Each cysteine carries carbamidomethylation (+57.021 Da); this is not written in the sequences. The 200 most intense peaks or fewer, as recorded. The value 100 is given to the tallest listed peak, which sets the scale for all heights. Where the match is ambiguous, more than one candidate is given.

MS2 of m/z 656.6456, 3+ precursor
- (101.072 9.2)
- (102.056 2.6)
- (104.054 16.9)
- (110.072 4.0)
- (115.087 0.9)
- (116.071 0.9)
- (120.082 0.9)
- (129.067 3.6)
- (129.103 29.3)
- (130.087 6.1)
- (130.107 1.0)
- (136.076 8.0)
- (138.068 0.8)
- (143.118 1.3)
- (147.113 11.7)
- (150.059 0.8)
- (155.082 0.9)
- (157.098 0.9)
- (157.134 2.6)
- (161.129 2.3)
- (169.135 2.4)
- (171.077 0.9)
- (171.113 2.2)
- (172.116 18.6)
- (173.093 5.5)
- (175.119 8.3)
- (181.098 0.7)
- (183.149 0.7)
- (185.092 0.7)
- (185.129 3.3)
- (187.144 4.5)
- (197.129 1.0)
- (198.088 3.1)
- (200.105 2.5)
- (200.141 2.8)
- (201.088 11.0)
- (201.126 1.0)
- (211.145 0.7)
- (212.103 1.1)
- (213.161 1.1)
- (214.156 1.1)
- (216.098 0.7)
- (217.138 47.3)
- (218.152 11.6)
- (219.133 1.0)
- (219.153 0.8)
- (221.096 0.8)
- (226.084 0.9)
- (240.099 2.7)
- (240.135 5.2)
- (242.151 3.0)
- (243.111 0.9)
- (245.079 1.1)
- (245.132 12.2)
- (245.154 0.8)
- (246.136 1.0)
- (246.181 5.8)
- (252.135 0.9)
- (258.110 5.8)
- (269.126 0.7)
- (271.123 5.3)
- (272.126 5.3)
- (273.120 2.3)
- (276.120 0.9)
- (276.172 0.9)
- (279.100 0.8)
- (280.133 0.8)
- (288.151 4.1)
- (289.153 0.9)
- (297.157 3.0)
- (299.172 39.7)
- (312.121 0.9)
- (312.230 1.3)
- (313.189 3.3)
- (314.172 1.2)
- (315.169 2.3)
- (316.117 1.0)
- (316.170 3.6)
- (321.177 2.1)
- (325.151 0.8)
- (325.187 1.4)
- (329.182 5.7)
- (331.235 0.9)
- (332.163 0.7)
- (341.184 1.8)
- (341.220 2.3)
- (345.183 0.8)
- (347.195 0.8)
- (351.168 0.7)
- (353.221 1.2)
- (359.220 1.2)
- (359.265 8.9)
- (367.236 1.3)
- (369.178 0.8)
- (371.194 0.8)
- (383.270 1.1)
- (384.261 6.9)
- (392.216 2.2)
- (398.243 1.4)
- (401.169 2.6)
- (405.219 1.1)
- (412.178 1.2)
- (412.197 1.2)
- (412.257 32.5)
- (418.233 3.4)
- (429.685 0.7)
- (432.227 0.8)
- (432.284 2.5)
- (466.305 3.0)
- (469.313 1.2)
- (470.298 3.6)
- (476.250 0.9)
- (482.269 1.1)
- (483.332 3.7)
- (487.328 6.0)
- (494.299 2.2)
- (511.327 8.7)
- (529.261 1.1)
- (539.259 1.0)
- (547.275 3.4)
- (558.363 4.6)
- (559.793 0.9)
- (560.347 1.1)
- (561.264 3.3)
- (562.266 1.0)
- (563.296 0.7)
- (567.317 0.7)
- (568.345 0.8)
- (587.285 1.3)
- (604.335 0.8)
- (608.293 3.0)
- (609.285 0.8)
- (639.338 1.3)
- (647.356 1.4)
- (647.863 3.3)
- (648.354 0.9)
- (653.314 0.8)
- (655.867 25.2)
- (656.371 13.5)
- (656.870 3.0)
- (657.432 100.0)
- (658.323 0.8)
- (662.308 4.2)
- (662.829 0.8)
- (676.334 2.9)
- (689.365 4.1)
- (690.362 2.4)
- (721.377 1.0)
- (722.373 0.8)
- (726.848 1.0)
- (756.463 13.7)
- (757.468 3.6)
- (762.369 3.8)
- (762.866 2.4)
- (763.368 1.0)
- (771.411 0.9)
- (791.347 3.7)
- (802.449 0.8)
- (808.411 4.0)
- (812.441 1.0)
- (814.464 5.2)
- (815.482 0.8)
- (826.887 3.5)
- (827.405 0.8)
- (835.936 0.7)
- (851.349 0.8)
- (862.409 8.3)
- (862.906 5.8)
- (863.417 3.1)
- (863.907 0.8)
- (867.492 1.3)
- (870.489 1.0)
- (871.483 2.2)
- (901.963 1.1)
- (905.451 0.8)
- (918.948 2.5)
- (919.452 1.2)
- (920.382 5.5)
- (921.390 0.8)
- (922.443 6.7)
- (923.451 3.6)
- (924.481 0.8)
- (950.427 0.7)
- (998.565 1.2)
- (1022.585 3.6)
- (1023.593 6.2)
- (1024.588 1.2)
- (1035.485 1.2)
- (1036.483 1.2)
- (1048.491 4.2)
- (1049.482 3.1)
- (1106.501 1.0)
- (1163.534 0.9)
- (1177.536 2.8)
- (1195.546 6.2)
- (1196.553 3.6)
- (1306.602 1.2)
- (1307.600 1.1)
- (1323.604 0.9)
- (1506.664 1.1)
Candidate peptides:
#1 MLAEAEKFKEEDEAEAK (almost certain)
Mods: none | Formula: C84H134N20O32S | Calculated monoisotopic mass: 1966.9194 Da | Bonds covered: 15 of 16 | From protein: Heat shock 70 kDa protein (hsps-1, Q01233) | Residues: 517-533 | Order not shown by the fragments: E6-K7
Annotated peaks: a(2) 217.14, y(1)-18 129.10, imm(M) 104.05, b(2) 245.13, y(1) 147.11, y(2) 218.15, y(15)^2 862.41, y(10) 1195.55, y(1)-17 130.09, y(15)^2+i 862.91, y(3)-18 329.18, y(8) 920.38, AEA internal 272.13, y(9) 1048.49, y(6) 662.31, y(13)^2 762.37, y(7) 791.35, b(3) 316.17, y(10)+i 1196.55, y(14)^2 826.89, y(4) 418.23, y(5) 547.28, y(2)-18 200.14, y(10)-18 1177.54, AEAE internal 401.17, imm(E) 102.06, y(16)^2 918.95, y(13)^2+i 762.87, y(16)^2+i 919.45, y(11)-17 1306.60, LAE internal 314.17, y(11)-17+i 1307.60, y(5)-18 529.26, y(13)^2+2i 763.37, y(2)-17 201.13, y(1)-18+i 130.11, b(2)+i 246.14, DEA internal 316.12, y(12)^2 726.85, imm(F) 120.08, AEKF internal 476.25, y(8)+i 921.39, y(2)+i 219.15, y(11)-18^2 653.31, y(3) 347.20

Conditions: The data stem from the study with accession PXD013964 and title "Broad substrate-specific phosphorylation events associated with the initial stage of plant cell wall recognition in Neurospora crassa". Derived from Neurospora crassa. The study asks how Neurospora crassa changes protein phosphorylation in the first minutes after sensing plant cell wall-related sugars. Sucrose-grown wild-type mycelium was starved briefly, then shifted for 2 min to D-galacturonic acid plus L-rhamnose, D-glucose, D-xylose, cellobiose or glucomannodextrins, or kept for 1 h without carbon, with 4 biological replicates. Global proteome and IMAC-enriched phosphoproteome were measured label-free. Conditions of this sample: strain: FGSC 2489; genotype: wild type; medium: Vogel's salts, pre-grown on 2% sucrose; treatment: D-xylose; dose: 2 mM; time: 2 minute. The enzyme used for digestion was trypsin. Instrument for these spectra: Q Exactive.